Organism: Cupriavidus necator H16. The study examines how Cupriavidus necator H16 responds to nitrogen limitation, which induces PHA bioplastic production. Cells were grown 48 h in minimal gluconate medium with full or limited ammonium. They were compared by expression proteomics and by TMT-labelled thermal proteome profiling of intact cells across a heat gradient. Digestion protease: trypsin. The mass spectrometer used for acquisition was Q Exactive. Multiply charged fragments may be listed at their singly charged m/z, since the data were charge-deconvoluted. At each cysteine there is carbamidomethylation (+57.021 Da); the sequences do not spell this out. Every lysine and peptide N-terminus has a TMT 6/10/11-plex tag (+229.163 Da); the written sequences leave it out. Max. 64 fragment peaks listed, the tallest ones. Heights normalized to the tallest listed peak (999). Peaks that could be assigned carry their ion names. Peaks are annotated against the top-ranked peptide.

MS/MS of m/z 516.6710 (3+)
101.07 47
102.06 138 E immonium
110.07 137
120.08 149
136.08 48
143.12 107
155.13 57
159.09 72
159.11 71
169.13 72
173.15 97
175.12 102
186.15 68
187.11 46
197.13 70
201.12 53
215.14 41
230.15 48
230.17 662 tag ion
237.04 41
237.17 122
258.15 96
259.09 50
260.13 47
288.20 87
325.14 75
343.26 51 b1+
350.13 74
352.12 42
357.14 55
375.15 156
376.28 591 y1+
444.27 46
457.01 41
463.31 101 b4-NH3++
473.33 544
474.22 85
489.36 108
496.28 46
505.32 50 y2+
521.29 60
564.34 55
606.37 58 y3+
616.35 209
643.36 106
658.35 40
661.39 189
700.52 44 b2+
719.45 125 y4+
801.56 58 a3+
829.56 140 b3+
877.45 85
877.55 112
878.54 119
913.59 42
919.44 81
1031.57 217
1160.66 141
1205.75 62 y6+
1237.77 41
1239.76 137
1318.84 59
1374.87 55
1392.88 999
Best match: LKELTEK (99%)
Precursor error: +0.6 ppm
Share of listed intensity explained: 27%
Cleavages seen: 6 of 6
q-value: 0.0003